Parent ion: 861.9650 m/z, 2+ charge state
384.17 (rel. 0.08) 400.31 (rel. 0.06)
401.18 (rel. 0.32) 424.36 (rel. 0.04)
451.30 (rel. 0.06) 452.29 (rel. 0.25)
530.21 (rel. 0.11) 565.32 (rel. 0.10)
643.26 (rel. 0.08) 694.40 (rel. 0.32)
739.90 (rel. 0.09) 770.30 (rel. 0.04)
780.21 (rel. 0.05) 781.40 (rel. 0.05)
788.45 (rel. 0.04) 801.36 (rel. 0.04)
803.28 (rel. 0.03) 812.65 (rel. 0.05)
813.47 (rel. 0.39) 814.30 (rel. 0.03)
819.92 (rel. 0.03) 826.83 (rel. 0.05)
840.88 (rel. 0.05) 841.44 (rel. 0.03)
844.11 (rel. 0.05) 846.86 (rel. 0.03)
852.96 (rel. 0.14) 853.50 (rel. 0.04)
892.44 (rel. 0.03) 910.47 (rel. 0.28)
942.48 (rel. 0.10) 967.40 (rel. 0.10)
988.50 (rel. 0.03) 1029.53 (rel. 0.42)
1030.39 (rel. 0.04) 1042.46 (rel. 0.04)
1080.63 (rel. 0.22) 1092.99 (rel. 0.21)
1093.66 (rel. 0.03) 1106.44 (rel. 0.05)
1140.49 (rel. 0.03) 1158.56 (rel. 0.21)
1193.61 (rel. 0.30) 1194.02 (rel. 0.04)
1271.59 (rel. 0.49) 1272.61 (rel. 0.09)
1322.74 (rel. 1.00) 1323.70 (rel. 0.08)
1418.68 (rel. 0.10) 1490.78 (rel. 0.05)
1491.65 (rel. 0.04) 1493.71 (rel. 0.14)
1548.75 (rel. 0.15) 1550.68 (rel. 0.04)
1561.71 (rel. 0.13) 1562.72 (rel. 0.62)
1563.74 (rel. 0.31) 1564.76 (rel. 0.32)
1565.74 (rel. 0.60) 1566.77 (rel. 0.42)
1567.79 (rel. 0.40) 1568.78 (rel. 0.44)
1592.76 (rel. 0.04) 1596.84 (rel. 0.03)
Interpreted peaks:
- 384.17: y3-17
- 401.18: y3
- 424.36: a1
- 452.29: b1
- 530.21: y4
- 565.32: b2
- 643.26: y5
- 694.40: b3
- 781.40: b4
- 813.47: y7
- 814.30: y7 M+1
- 852.96: parent-18^2+
- 892.44: b5-18
- 910.47: b5
- 942.48: y8
- 967.40: b6
- 1029.53: y9
- 1030.39: y9 M+1
- 1080.63: b7
- 1140.49: y10-18
- 1158.56: y10
- 1193.61: b8
- 1271.59: y11
- 1272.61: y11 M+1
- 1322.74: b9
- 1323.70: b9 M+1
- 1548.75: b11
Call: [+304.2071]-FLESEGLIEPER (0.99)
Mods: a TMTpro tag on the N-terminus | Formula: C71[13C]7H124N16[15N]2O25 | Error: -0.4 ppm | Explained intensity: 53% | Backbone bonds with an ion: 10 of 11 | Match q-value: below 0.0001 | From protein: Transcriptional regulator, MerR family (KY5_1112c, A0A291Q2Z2) | Species: Streptomyces formicae | Order taken from the database: P10-E11

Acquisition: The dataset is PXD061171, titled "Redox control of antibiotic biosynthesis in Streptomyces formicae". Sample source (organism): Streptomyces formicae. Sample details: material: whole-cell biomass; medium: SFM agar; time: 5 days growth. Proteolytic enzyme: trypsin. Fragment spectra were generated by CID and measured on Orbitrap Eclipse. Low-resolution MS/MS; allow 0.5 m/z on fragment masses.